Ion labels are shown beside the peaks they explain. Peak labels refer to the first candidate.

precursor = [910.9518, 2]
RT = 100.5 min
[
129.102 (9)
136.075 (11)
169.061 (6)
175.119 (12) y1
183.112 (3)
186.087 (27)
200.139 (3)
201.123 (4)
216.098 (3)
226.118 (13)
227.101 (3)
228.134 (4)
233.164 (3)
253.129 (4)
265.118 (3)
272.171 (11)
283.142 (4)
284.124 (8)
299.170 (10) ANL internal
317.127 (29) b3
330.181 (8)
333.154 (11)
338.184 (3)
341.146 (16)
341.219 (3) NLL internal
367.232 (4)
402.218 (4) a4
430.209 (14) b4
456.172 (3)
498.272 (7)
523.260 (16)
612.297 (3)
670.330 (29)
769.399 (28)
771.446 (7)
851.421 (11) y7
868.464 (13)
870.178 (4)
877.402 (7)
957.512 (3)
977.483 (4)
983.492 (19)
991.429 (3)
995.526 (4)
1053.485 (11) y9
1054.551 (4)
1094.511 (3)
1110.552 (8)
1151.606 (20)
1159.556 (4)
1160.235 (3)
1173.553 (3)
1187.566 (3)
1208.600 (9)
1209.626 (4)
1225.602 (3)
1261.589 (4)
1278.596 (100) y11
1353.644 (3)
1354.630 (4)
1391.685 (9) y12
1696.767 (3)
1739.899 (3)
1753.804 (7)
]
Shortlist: {"MANLLPQSDVATFEER": 0.90}
PTMs: none | Intensity explained: 34% | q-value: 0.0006 | Source protein: MTMR10_11_12 (MEDL_19176, A0A8S3RDG2) | Species: Mytilus edulis | Neutral mass: 1819.889 Da

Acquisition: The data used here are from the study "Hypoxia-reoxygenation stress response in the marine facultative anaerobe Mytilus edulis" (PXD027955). Sample species: Mytilus edulis. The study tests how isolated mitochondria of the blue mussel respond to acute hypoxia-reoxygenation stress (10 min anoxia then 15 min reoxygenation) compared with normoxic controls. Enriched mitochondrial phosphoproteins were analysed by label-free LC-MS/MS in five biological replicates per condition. Conditions of this sample: material: digestive gland mitochondria; extract: phosphoprotein enrichment; treatment: hypoxia-reoxygenation (10 min anoxia, 15 min reoxygenation). The proteins were cleaved with trypsin. Spectra from Q Exactive.